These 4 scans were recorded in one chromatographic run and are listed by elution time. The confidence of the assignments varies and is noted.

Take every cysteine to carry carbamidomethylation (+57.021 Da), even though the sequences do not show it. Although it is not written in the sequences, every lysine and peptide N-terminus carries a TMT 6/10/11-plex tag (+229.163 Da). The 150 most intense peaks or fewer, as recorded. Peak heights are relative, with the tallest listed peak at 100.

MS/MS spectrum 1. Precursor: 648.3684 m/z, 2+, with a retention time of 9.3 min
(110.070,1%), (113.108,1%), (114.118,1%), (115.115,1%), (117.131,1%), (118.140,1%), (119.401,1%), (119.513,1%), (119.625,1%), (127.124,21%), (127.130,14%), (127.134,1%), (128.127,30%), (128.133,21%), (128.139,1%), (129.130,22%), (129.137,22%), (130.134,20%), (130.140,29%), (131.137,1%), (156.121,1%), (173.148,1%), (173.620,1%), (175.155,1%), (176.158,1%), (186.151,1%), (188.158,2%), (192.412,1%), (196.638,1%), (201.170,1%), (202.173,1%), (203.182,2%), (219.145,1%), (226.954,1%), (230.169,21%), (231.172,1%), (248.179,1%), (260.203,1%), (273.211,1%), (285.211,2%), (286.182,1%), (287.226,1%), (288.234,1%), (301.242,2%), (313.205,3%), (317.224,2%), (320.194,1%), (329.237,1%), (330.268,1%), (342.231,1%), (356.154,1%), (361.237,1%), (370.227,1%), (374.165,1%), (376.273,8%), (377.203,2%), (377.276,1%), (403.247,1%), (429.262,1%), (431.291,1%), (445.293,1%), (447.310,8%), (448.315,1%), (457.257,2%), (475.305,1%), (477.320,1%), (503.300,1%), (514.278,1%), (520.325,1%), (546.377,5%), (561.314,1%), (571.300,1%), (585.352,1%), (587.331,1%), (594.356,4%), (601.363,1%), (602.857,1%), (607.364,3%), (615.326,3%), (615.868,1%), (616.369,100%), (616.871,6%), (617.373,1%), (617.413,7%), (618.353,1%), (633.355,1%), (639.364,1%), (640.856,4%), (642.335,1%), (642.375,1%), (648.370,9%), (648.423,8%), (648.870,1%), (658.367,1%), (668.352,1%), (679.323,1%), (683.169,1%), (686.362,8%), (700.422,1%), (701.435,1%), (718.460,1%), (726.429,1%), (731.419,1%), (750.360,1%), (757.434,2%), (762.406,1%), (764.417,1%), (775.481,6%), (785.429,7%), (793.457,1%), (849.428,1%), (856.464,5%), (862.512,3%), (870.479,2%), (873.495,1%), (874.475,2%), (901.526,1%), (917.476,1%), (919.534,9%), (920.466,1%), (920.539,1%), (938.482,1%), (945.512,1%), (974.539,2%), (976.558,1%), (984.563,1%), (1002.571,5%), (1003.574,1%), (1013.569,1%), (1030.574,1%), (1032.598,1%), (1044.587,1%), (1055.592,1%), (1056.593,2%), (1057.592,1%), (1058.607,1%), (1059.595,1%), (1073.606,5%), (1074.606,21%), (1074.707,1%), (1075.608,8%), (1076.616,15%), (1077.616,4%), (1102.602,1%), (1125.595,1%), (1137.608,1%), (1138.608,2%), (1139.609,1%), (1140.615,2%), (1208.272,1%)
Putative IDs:
1. M[+15.9949]SANTVAK (65%)
2. another sequence or form (35%)
Measured neutral mass: 1294.722 Da
Fragment assignments: 127.124 [tag reporter], 127.130 [tag reporter], 127.134 [tag reporter], 128.127 [tag reporter], 128.133 [tag reporter], 128.139 [tag reporter], 129.130 [tag reporter], 129.137 [tag reporter], 130.134 [tag reporter], 130.140 [tag reporter], 131.137 [tag reporter], 230.169 [cleaved tag], 231.172 [cleaved tag M+1], 376.273 [y1], 377.203 [b1], 377.276 [y1 M+1], 447.310 [y2], 448.315 [y2 M+1], 546.377 [y3], 616.369 [precursor-CH4SO 2+], 616.871 [precursor-CH4SO 2+ M+1], 617.373 [precursor-CH4SO 2+ M+2], 639.364 [precursor-H2O 2+], 648.370 [precursor 2+], 648.870 [precursor 2+ M+1], 686.362 [b5-CH4SO], 750.360 [b5], 785.429 [b6-CH4SO], 849.428 [b6], 856.464 [b7-CH4SO], 901.526 [y7-H2O], 919.534 [y7], 920.466 [b7], 920.539 [y7 M+1]

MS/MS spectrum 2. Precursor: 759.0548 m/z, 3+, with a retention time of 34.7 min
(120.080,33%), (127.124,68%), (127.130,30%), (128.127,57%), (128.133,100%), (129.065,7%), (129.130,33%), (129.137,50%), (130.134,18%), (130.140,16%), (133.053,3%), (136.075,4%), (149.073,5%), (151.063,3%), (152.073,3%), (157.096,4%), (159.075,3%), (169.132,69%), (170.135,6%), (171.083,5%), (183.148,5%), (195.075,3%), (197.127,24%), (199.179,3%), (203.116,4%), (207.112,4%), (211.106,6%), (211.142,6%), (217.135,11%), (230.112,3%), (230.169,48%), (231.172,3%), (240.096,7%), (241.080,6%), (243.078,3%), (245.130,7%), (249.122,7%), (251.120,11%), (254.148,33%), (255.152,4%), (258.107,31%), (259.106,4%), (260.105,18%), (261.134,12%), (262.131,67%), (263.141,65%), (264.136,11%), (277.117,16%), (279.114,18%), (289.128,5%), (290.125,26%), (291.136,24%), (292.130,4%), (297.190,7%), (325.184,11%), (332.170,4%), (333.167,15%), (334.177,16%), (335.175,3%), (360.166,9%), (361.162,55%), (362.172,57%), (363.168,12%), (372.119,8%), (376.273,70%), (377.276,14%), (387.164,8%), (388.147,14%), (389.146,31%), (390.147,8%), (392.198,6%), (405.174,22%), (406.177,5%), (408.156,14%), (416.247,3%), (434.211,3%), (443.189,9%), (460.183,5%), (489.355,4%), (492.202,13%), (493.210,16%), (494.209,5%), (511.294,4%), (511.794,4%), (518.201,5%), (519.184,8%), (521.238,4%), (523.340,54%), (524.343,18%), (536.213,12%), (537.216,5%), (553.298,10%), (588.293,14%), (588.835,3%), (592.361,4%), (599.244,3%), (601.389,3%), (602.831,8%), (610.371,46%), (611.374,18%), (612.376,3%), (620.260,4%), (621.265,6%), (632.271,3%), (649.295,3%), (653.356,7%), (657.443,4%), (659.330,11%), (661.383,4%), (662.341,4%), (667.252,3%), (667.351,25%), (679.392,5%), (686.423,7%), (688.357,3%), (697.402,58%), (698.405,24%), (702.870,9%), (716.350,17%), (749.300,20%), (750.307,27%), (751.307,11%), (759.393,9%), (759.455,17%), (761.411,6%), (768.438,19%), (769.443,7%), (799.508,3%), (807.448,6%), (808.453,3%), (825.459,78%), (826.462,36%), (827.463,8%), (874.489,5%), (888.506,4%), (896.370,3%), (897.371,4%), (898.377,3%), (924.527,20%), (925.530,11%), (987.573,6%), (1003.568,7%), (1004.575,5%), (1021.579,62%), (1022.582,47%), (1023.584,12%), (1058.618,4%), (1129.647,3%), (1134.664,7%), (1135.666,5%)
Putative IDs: none found
Measured neutral mass: 2274.143 Da

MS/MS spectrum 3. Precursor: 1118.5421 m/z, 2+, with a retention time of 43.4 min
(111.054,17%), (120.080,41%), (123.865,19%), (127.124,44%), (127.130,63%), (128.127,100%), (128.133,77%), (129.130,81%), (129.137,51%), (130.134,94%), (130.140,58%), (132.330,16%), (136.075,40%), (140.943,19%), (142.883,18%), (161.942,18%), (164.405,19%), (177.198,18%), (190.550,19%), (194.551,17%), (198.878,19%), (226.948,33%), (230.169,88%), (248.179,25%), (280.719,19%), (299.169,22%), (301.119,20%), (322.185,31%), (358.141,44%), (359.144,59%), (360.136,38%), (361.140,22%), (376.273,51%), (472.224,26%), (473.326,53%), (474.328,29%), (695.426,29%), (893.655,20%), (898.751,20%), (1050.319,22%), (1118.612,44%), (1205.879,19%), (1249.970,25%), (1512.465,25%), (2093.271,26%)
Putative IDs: unknown
Measured neutral mass: 2235.070 Da

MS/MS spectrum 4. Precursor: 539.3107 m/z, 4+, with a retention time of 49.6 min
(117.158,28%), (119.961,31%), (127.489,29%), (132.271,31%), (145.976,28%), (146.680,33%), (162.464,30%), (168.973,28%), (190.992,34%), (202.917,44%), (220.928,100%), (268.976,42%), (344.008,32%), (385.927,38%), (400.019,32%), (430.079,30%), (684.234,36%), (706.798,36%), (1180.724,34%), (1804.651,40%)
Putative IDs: unidentified
Measured neutral mass: 2153.214 Da

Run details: Protease: trypsin. Dissociation method: HCD.